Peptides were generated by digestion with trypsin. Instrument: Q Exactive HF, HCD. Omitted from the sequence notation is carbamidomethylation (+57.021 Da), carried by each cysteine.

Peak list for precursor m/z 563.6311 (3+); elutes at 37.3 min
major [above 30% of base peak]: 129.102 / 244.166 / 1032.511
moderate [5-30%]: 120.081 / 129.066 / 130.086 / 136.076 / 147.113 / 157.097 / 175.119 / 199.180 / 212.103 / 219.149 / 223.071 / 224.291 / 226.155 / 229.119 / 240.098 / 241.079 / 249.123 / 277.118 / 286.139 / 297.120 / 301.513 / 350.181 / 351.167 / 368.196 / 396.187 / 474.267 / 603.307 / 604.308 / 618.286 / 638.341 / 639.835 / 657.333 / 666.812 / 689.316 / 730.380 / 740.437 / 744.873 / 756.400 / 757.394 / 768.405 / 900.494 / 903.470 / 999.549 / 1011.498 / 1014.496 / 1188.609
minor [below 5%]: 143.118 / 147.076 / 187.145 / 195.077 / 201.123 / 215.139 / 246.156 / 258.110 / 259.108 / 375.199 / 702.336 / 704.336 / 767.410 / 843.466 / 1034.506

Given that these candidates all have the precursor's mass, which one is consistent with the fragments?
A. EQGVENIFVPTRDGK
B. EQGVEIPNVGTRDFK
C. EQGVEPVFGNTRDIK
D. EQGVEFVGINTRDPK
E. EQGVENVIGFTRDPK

D.

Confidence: very likely
Fragment ions:
ion	m/z
y2	244.166
y1-H2O	129.102
y8	900.494
b12-NH3^2+	657.333
b3-H2O	297.120
b2-H2O	240.098
y2-H2O	226.155
y1	147.113
imm. F	120.081
y1-NH3	130.086
y9	999.549
y6	730.380
internal GVE	286.139
b4-H2O	396.187
b2-NH3	241.079
y11^2+	638.341
b2	258.110
y7	843.466